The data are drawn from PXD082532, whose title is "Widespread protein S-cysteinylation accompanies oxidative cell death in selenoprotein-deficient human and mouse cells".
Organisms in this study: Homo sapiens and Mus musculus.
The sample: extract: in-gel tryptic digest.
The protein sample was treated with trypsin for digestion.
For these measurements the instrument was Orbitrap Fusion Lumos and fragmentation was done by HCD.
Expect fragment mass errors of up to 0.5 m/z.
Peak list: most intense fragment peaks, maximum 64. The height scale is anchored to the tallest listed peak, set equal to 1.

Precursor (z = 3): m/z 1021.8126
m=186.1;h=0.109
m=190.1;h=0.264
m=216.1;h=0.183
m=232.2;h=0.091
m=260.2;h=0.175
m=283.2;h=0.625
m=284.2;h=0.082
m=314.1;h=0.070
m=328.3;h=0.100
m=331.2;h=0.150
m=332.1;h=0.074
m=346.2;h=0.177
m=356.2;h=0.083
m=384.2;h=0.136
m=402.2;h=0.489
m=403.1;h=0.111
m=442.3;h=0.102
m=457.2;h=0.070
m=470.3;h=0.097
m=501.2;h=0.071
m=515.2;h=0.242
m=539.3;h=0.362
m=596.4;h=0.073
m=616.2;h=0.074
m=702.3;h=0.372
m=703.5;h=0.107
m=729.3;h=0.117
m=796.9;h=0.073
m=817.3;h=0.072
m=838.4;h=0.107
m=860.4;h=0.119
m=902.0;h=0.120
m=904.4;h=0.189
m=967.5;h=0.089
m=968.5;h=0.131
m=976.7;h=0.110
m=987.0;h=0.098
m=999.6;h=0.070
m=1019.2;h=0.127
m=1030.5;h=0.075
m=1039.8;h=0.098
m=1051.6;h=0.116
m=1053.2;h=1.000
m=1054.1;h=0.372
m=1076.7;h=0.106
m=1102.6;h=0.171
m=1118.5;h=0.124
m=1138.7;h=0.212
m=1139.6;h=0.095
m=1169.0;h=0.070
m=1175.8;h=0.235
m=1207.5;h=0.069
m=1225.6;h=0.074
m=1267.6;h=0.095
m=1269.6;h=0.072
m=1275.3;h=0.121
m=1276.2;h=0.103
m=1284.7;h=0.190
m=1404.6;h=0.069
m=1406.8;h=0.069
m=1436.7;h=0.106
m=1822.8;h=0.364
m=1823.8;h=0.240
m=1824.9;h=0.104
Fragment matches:
y2 +GR 232.2
y4 +PL 442.3
y5 +P 539.3
y6 +Y 702.3
y8 +SD 904.4
y9 +F 1051.6
y10 +S 1138.7
y11 +E 1267.6
y15 1822.8
y18 2+ +PGK 1053.2
y19 2+ +V 1102.6
y21 2+ +DM 1225.6
y22 2+ +V 1275.3
b3 +SGD 260.2
b4 +A 331.2
b5 +A 402.2
b6 +I 515.2
b8 +VD 729.3
b9 +M 860.4
y3-NH3 328.3
b5-H2O 384.2
b7-H2O 596.4
b5 M+1 403.1
y6 M+1 703.5
y10 M+1 1139.6
y15 M+1 1823.8
Plausible peptides:
  SGDAAIVDMVPGKPMC(nem)VESFSDYPPLGR [99%]
Elemental formula: C134H207N33O43S3 | Theoretical neutral mass: 3062.4188 Da | Error: -0.9 ppm | Bonds covered: 17 of 27 | Stretches of unproven order: S1-D3, P11-K13, P14-V17, S21-D22, P25-L26, G27-R28